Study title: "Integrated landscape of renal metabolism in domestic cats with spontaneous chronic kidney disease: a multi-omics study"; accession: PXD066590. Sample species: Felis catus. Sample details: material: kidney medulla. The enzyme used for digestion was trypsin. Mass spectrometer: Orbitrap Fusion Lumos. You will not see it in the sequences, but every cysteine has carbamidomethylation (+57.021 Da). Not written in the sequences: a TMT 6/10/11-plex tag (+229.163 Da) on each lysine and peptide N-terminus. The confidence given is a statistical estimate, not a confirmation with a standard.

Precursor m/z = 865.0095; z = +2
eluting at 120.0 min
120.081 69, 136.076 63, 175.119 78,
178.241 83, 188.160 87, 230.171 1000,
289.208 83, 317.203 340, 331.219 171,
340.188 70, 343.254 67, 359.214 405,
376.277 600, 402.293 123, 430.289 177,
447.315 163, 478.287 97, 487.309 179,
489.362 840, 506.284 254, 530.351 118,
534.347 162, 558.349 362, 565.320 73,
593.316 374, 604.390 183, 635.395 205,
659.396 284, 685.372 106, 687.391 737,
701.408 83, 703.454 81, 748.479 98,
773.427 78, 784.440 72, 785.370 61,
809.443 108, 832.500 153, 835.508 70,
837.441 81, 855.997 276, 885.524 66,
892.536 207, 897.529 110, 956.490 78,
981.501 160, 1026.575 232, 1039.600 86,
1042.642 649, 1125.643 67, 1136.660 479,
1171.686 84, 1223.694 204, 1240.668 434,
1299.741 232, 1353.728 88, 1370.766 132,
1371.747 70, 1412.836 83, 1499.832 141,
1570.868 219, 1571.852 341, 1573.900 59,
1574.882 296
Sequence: SLGAEPLEVDLK, probability 0.99
PTMs: only the fixed ones; Calculated mass: 1728.0075 Da; Matched intensity: 55%; Bonds covered: 11 of 11; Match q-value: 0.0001; Taxon: Felis catus; Precursor neutral mass: 1728.004 Da; Residues the ladder does not order: none
Fragment matches: {"230.171": "cleaved tag", "289.208": "a1", "317.203": "b1", "340.188": "int. EPL", "376.277": "y1", "402.293": "a2", "430.289": "b2", "487.309": "b3", "489.362": "y2", "530.351": "a4", "558.349": "b4", "604.390": "y3", "659.396": "a5", "687.391": "b5", "703.454": "y4", "784.440": "b6", "832.500": "y5", "897.529": "b7", "1026.575": "b8", "1042.642": "y7", "1125.643": "b9", "1171.686": "y8", "1240.668": "b10", "1299.741": "y10", "1412.836": "y11"}